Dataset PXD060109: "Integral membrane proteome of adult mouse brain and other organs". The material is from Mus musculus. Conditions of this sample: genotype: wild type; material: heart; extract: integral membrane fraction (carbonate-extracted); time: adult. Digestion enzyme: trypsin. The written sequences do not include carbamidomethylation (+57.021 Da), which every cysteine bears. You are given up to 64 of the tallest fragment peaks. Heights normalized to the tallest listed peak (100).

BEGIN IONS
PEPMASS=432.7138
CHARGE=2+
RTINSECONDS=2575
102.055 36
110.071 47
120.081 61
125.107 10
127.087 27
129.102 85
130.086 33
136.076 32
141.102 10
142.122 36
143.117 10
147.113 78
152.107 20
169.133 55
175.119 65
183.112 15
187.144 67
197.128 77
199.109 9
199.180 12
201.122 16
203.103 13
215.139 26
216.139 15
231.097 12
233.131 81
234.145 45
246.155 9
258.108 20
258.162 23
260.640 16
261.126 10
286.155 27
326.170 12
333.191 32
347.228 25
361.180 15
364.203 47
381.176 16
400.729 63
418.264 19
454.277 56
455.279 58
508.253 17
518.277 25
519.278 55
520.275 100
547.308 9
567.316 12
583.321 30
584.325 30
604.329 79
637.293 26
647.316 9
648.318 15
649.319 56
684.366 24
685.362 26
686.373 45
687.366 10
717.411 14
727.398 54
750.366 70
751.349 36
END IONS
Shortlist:
* LNEFADR - 90%
PTMs: none
Chemical formula: C37H57N11O13
Theoretical neutral mass: 863.4137 Da
Bonds covered: 5 of 6
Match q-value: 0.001
From protein: Sodium channel protein type 7 subunit alpha (Scn7a, B1AYL1)
Residues: 495-501
Observed mass: 863.413 Da
Order not shown by the fragments: A5-D6
Fragment matches: 102.055 (imm. E), 120.081 (imm. F), 175.119 (y1+), 361.180 (y3+), 508.253 (y4+), 637.293 (y5+), 751.349 (y6+)